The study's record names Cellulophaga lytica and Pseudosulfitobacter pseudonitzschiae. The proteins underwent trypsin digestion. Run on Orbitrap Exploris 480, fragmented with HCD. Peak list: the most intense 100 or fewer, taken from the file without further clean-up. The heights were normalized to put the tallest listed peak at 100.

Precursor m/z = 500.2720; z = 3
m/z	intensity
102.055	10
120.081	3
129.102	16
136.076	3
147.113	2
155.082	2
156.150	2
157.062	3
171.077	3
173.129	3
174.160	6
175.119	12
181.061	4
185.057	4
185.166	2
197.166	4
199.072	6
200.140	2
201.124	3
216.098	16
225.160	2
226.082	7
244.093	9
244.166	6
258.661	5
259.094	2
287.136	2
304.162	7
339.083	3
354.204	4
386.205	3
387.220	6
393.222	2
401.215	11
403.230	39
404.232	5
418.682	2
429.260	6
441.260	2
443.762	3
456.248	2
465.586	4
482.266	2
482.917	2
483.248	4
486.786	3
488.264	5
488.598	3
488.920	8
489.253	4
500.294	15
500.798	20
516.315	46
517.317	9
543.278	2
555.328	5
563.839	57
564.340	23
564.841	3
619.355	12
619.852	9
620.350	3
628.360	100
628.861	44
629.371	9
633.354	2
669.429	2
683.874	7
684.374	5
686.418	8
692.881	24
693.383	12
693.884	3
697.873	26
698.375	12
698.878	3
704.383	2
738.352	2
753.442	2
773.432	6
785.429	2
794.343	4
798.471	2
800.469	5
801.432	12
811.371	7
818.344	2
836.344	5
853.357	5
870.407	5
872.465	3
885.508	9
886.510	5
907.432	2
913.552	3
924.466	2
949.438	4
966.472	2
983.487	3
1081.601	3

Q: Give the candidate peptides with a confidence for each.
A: NEEGRINGLIVER
ID confidence: 0.99

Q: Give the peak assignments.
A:
* 102.055 = immonium E
* 175.119 = y1
* 216.098 = a2
* 226.082 = b2-18
* 244.093 = b2
* 258.661 = y4^2+
* 259.094 = EE internal
* 287.136 = y2-17
* 304.162 = y2
* 386.205 = y3-17
* 403.230 = y3
* 404.232 = y3 isotope
* 441.260 = GRIN internal
* 483.248 = b9-18^2+
* 516.315 = y4
* 517.317 = y4 isotope
* 555.328 = y10-17^2+
* 563.839 = y10^2+
* 564.340 = y10^2+ isotope
* 564.841 = y10^2+ 2nd isotope
* 619.355 = y11-18^2+
* 619.852 = y11-18^2+ isotope
* 620.350 = y11-18^2+ 2nd isotope
* 628.360 = y11^2+
* 628.861 = y11^2+ isotope
* 683.874 = y12-18^2+
* 684.374 = y12-18^2+ isotope
* 686.418 = y6
* 692.881 = y12^2+
* 693.383 = y12^2+ isotope
* 693.884 = y12^2+ 2nd isotope
* 800.469 = y7
* 870.407 = b8
* 913.552 = y8
* 966.472 = b9-17
* 983.487 = b9

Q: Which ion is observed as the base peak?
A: Peak at m/z 628.360, assigned y11^2+: the last 11 residues (EGRINGLIVER), charge 2+.

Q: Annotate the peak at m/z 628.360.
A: Peak m/z 628.360 -> y11^2+: the last 11 residues (EGRINGLIVER), charge 2+.

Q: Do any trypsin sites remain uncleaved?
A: The missed-cleavage count is 1, with no cut after R5.